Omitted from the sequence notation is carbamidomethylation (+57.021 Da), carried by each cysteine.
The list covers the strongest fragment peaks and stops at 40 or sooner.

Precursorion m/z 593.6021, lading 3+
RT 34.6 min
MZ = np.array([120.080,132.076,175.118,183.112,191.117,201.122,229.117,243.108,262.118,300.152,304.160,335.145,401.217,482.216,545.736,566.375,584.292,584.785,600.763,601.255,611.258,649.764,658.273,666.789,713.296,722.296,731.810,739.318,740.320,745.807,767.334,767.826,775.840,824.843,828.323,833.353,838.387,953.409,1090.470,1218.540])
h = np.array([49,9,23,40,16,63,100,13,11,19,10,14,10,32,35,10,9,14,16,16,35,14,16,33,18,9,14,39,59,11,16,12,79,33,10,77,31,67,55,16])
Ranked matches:
  LDAFNQHDVQEFCR: high
PTMs: only the fixed ones | Monoisotopic mass: 1777.7842 Da | Precursor error: +0.1 ppm | Explained intensity: 83% | Bond coverage: 12 of 13 | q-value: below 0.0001
Labelled peaks:
imm(F) 120.080
y1 175.118
a2 201.122
b2 229.117
internal-NQ 243.108
internal-FN 262.118
b3 300.152
y2 335.145
y3 482.216
y8(2+) 545.736
y9-18(2+) 600.763
y9-17(2+) 601.255
y4 611.258
y10-17(2+) 658.273
y10(2+) 666.789
y5-17 722.296
y11-17(2+) 731.810
y5 739.318
y11(2+) 740.320
y12-17(2+) 767.334
y12(2+) 775.840
y13-17(2+) 824.843
y13(2+) 833.353
y6 838.387
y7 953.409
y8 1090.470

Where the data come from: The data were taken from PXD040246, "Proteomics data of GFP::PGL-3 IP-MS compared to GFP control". The sample was obtained from Caenorhabditis elegans. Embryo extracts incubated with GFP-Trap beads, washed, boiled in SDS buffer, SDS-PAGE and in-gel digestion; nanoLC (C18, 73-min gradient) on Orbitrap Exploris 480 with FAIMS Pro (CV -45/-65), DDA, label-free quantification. Sample details: material: embryos; treatment: heat stress (26 °C); extract: GFP-Trap immunoprecipitation. Protein cleavage by trypsin. For these measurements the instrument was Orbitrap Exploris 480 and fragmentation was done by HCD.